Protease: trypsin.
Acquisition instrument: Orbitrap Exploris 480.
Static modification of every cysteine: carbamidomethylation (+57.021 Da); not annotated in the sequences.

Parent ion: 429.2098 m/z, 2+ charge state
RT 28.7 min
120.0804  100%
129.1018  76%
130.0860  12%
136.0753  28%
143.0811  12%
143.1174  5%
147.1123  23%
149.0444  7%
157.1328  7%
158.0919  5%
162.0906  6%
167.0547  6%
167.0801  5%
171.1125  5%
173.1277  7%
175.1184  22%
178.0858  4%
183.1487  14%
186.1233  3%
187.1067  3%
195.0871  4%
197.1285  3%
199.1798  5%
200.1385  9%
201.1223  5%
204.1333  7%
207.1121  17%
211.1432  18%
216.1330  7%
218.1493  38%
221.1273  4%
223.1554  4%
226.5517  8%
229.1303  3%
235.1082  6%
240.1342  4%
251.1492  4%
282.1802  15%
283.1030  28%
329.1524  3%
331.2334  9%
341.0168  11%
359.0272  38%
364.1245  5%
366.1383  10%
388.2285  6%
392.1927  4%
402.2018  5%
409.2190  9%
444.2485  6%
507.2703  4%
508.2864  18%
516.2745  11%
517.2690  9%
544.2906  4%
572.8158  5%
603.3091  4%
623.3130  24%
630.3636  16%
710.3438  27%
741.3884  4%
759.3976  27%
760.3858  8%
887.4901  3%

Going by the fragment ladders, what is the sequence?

Charge 2+ and m/z 429.2098 put the neutral mass of the precursor at 856.405 Da.

For the y series, read from the C-terminus and start from water plus a proton (19.018):
y1 175.1184: +156.1006 = R
y3 409.2190: +234.1006 = a gap that may be A + Y, or F + S, or H + P (this step gives no order)
y4 508.2864: +99.0674 = V
y5 623.3130: +115.0266 = D
y6 710.3438: +87.0308 = S
From the last y ion up to MH+: 147.07 = F

From these steps alone: FSDV<gap 234.1006>R.

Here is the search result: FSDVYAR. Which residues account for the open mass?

234.1006 = YA (calculated 234.100)
Calculated mass 856.408 Da; observed 856.405 Da.

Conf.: high
Peak annotations:
  120.0804 Imm-F
  136.0753 Imm-Y
  158.0919 y1-NH3
  175.1184 y1
  207.1121 a2
  229.1303 y2-NH3
  235.1082 b2
  392.1927 y3-NH3
  409.2190 y3
  508.2864 y4
  623.3130 y5
  710.3438 y6